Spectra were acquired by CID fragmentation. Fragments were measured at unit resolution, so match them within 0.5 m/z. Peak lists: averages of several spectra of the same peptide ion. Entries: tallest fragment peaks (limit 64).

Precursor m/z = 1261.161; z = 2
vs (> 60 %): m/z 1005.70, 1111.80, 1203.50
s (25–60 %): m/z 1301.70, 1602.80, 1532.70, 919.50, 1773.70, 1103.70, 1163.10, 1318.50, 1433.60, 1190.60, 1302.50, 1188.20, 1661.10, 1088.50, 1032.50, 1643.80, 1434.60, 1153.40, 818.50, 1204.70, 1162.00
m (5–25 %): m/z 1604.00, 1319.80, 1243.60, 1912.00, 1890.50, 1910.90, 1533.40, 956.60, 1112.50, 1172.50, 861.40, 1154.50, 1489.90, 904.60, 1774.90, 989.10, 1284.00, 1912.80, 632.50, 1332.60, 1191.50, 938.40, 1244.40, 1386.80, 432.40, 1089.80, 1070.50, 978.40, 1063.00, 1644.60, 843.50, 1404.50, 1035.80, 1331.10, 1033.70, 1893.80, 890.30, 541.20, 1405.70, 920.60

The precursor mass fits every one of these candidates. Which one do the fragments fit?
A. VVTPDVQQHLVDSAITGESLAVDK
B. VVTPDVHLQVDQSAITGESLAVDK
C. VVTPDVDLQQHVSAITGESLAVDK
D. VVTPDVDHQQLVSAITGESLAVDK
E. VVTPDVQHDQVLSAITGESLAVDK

Answer: B
b and y ions matched: 17 for A, 24 for B, 16 for C, 16 for D and 16 for E.

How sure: 0.99
Explained peaks: 1005.70 is y19++, 1111.80 is y21++, 1203.50 is b11+, 1602.80 is b15+, 1532.70 is y15+, 919.50 is y9+, 1773.70 is y17+, 1103.70 is y11+, 1318.50 is y13+, 1433.60 is y14+, 1190.60 is y12+, 1188.20 is b23++, 1661.10 is y16+, 1088.50 is b10+, 1032.50 is y10+, 1643.80 is y16-NH3+, 1434.60 is y14+ 13C, 818.50 is y8+, 1204.70 is b11+ 13C, 1162.00 is y22++, 1604.00 is b15+ 13C, 1912.00 is y18+ 13C, 1910.90 is y18+, 1172.50 is y12-H2O+, 861.40 is b8+, 1489.90 is b14+, 632.50 is y6+, 1191.50 is y12+ 13C, 432.40 is y4+, 1070.50 is b10-H2O+, 1063.00 is y20++, 843.50 is b8-H2O+, 1033.70 is y10+ 13C, 920.60 is y9+ 13C